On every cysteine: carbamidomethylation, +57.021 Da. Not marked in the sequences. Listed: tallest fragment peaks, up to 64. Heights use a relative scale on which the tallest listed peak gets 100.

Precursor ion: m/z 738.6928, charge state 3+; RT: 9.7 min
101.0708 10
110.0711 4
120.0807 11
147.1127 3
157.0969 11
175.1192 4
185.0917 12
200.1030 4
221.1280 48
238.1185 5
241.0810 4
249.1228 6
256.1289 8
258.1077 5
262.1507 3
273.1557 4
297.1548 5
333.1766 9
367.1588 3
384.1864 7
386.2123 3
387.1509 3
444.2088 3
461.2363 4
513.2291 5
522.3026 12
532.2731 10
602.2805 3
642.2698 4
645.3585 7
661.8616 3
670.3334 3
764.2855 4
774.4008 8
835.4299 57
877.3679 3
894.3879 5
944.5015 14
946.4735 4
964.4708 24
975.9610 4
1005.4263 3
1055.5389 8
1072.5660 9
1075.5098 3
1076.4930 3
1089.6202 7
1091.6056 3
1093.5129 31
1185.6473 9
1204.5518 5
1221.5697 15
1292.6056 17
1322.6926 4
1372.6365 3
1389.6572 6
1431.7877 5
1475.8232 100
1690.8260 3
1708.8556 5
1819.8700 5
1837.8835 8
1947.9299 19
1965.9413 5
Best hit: TFQEEEQHLQGLEIAQGEK
P(correct): 0.99
Error: -1.6 ppm | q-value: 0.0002 | Neutral mass: 2213.057 Da | Order taken from the database: T1-F2, E5-Q7, G11-L12, G17-E18
Assignments: 147.1127 -> y1 | 333.1766 -> y3 | 461.2363 -> y4 | 532.2731 -> y5 | 645.3585 -> y6 | 774.4008 -> y7 | 944.5015 -> y9 | 1072.5660 -> y10 | 1185.6473 -> y11 | 1322.6926 -> y12 | 661.8616 -> y12++ | 1708.8556 -> y15 | 1837.8835 -> y16 | 1965.9413 -> y17 | 249.1228 -> b2 | 444.2088 -> y4-NH3 | 1055.5389 -> y10-NH3 | 1690.8260 -> y15-H2O | 1819.8700 -> y16-H2O | 1947.9299 -> y17-H2O | 221.1280 -> a2 | 387.1509 -> int(QEE) | 101.0708 -> Imm-Q | 110.0711 -> Imm-H | 120.0807 -> Imm-F

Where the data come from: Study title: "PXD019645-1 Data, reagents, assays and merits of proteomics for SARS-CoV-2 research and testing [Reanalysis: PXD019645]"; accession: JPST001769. Digestion protease: trypsin. Recorded on Orbitrap Fusion Lumos.